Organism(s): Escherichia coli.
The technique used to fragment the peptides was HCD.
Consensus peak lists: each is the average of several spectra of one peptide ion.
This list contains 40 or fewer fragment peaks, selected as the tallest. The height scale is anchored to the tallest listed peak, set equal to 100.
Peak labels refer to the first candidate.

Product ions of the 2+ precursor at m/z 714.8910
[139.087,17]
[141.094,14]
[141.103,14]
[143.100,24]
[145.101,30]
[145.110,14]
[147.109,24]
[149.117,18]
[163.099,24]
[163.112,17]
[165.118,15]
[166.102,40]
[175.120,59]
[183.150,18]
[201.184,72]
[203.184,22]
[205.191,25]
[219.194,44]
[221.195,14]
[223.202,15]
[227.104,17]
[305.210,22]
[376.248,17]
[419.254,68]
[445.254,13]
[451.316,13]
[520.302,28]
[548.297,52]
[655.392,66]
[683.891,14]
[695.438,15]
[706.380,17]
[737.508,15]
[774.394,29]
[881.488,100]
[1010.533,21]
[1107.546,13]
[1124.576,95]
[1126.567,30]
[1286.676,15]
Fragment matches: y1 (175.120); internal-EP (227.104); whole tag (305.210); b1 (419.254); y4 (445.254); a2 (520.302); b2 (548.297); y6 (655.392); prec-NH3^2 (706.380); b4 (774.394); y8 (881.488); y9 (1010.533)
Assignment: [iTRAQ8plex]-NEPEPIAAQR
Assignment confidence: 99%
PTMs: an iTRAQ 8-plex tag on the N-terminus | Molecular formula: C54[13C]7H101N18[15N]O20 | Calculated mass: 1427.7675 Da | Matched intensity: 42% | Taxon: Escherichia coli | Residues whose order the peaks leave open: P3-E4, P5-I6, A7-Q9